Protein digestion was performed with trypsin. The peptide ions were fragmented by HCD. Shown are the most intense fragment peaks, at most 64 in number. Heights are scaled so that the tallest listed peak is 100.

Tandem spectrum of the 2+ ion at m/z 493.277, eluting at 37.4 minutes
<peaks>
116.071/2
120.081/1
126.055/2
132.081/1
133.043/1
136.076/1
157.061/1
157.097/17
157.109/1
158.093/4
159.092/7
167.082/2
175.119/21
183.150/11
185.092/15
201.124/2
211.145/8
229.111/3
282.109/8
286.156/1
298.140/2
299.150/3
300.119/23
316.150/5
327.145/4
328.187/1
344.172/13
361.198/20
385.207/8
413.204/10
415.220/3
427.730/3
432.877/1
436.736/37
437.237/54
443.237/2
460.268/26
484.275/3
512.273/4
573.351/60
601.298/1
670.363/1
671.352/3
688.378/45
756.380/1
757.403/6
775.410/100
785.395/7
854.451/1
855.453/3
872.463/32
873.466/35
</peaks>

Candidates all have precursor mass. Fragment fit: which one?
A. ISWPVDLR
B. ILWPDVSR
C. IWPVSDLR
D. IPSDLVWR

It's D: IPSDLVWR.

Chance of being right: 99%
Annotation:
* 175.119 = y1
* 361.198 = y2
* 460.268 = y3
* 573.351 = y4
* 688.378 = y5
* 775.410 = y6
* 872.463 = y7
* 436.736 = y7²⁺
* 211.145 = b2
* 413.204 = b4
* 157.109 = y1-H2O
* 158.093 = y1-NH3
* 344.172 = y2-NH3
* 443.237 = y3-NH3
* 670.363 = y5-H2O
* 671.352 = y5-NH3
* 757.403 = y6-H2O
* 854.451 = y7-H2O
* 427.730 = y7-H2O²⁺
* 183.150 = a2
* 385.207 = a4
* 484.275 = prec-H2O²⁺
* 157.097 = internal PS-CO
* 167.082 = internal PS-H2O
* 185.092 = internal PS
* 282.109 = internal PSD-H2O
* 286.156 = internal VW
* 298.140 = internal SDL-H2O
* 300.119 = internal PSD
* 316.150 = internal SDL
* 328.187 = internal DLV
* 415.220 = internal SDLV
* 512.273 = internal PSDLV
* 159.092 = immonium W
* 873.466 = y7 isotope